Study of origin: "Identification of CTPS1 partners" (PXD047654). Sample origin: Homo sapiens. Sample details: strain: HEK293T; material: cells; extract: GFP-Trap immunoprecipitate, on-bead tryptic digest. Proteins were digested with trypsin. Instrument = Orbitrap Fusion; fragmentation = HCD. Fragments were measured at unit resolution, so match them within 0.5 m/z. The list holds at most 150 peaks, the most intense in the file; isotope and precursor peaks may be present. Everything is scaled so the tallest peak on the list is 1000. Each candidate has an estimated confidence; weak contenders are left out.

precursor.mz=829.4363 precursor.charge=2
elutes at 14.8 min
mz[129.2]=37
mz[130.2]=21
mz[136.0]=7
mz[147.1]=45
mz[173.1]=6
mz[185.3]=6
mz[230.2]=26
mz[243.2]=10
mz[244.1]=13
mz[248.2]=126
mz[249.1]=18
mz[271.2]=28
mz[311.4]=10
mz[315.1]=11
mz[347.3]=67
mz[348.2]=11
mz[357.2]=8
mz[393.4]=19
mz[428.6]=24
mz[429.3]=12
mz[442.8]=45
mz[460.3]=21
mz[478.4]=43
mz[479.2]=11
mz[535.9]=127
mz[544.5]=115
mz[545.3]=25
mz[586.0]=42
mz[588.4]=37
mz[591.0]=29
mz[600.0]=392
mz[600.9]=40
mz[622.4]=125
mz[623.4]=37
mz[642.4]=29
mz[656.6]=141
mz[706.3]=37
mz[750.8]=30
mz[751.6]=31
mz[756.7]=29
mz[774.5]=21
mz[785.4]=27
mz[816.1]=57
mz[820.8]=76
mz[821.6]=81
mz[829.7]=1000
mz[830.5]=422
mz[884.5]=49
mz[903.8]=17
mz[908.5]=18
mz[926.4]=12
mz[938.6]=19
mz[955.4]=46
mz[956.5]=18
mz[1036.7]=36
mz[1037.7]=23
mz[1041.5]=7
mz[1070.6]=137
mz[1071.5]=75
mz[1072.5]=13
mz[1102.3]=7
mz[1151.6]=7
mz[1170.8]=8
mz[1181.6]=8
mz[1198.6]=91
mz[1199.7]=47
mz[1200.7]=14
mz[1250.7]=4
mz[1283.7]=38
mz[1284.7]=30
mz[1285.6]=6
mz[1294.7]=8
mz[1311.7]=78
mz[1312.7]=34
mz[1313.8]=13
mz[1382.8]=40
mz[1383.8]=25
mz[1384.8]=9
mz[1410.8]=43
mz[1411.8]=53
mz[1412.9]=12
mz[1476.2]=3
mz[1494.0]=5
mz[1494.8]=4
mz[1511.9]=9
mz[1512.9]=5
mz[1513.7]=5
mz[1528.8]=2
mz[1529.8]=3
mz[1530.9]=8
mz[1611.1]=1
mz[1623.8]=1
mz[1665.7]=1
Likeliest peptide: GGRHVDYVADQIVTK (99%)
PTMs: none
Elemental formula: C72H116N22O23
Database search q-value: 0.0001
Source protein: DNA topoisomerase 2-alpha (TOP2A, P11388)
Location: 322-336
Precursor neutral mass: 1656.858 Da
Matched peaks:
129.2 y(1)-H2O
147.1 y(1)
230.2 y(2)-H2O
243.2 a(3)
248.2 y(2)
271.2 b(3)
347.3 y(3)
393.4 b(7)++
442.8 b(8)++
460.3 y(4)
478.4 b(9)++
535.9 b(10)++
588.4 y(5)
600.0 b(11)++
622.4 b(6)
623.4 b(6) isotope
656.6 b(12)++
774.5 y(7)
785.4 b(7)
820.8 p-H2O++
884.5 b(8)
938.6 b(9)-NH3
955.4 b(9)
956.5 b(9) isotope
1036.7 y(9)
1037.7 y(9) isotope
1070.6 b(10)
1071.5 b(10) isotope
1181.6 b(11)-NH3
1198.6 b(11)
1199.7 b(11) isotope
1283.7 a(12)
1294.7 b(12)-NH3
1311.7 b(12)
1312.7 b(12) isotope
1382.8 a(13)
1410.8 b(13)
1511.9 b(14)
1512.9 b(14) isotope